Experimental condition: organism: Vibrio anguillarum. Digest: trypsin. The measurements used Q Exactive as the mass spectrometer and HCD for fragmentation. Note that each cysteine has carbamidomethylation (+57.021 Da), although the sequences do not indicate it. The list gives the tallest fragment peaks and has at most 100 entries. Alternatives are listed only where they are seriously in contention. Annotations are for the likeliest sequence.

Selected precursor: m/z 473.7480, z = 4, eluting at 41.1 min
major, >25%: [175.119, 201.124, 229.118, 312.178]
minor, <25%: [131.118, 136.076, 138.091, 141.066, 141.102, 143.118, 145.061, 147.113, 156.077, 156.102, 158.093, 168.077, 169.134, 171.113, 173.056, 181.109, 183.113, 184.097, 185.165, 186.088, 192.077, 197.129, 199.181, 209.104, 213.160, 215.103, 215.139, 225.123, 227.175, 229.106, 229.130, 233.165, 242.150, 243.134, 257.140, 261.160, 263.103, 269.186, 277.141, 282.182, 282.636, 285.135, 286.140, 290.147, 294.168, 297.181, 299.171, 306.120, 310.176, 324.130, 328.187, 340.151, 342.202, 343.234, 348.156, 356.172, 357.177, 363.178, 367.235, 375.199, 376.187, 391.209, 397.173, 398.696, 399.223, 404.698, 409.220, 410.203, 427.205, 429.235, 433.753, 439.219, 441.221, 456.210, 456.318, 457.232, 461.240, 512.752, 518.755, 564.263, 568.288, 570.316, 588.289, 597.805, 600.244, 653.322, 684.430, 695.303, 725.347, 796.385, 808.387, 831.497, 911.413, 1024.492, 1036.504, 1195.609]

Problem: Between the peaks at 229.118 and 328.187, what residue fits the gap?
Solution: The difference is 99.069, which corresponds to valine (V), residue mass 99.068.

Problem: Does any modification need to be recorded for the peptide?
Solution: Negative.

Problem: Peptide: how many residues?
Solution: It has 16 residues.

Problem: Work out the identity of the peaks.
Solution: y1 at 175.119, y2 at 312.178, y3 at 441.221, y4 at 588.289, y5 at 725.347, y5++ at 363.178, y6 at 796.385, y6++ at 398.696, y7 at 911.413, y7++ at 456.210, y8 at 1024.492, y8++ at 512.752, y10++ at 597.805, b2 at 229.118, b3 at 328.187, b4 at 457.232, b5 at 570.316, y1-NH3 at 158.093, y2-H2O at 294.168, y11-NH3++ at 653.322, b3-H2O at 310.176, b4-H2O at 439.219, a2 at 201.124, a4 at 429.235, internal GL-CO at 143.118, internal GL at 171.113, internal AH-CO at 181.109, internal LV-CO at 185.165, internal QG at 186.088, internal LI-CO at 199.181, internal AH at 209.104, internal LV at 213.160, internal EL-CO at 215.139, internal EL-H2O at 225.123, internal LI at 227.175, internal LQ at 242.150, internal EL at 243.134, internal HF-CO at 257.140, internal HF at 285.135, internal LQG at 299.171, internal DAH at 324.130, internal LVE at 342.202, internal AHF at 356.172, internal GLID at 399.223

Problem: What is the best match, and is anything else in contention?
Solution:
1. DLVELQGLIDAHFEHR (99%)

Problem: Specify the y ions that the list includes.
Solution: y1, y2, y3, y4, y5, y6, y7, y8 and y10.